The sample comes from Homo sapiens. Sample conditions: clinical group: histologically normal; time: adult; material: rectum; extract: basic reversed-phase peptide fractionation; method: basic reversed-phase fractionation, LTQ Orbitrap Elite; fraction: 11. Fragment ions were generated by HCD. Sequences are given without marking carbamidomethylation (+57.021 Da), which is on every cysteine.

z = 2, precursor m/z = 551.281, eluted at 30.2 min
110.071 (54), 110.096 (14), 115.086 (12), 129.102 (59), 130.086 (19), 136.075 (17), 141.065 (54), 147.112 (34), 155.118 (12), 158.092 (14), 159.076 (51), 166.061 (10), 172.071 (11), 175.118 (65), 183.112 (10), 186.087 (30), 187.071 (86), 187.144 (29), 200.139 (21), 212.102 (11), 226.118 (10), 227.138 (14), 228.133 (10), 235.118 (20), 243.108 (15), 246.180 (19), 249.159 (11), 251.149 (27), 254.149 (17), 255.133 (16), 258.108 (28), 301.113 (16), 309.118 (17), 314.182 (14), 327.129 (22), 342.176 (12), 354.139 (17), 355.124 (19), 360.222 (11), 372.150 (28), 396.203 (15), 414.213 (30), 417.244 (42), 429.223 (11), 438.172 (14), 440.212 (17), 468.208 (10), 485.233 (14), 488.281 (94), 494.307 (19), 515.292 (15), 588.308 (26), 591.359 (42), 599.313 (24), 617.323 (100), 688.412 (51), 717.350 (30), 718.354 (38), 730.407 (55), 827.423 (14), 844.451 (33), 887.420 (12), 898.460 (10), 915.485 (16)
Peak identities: 129.102 = y1-H2O; 130.086 = y1-NH3; 147.112 = y1; 158.092 = int(AN-CO); 159.076 = a2; 172.071 = int(GN); 186.087 = int(AN); 187.071 = b2; 200.139 = int(NL-CO); 228.133 = int(NL); 243.108 = int(AGN); 246.180 = y2; 258.108 = b3; 301.113 = int(DAN); 342.176 = int(AGNV); 354.139 = b4-H2O; 355.124 = b4-NH3; 360.222 = y3; 372.150 = b4; 414.213 = y8-NH3++; 417.244 = y4; 468.208 = b5-NH3; 485.233 = b5; 488.281 = y5; 599.313 = y6-H2O; 617.323 = y6; 730.407 = y7; 827.423 = y8-NH3; 844.451 = y8; 898.460 = y9-NH3; 915.485 = y9
Candidate: ADANLEAGNVK, 99%
Modifications: none | Chemical formula: C45H76N14O18 | Protein match: Fibrillin-1 (FBN1, P35555) | Residues: 25-35 | Taxon: Homo sapiens | Precursor neutral mass: 1100.547 Da | Order not shown by the fragments: A1-D2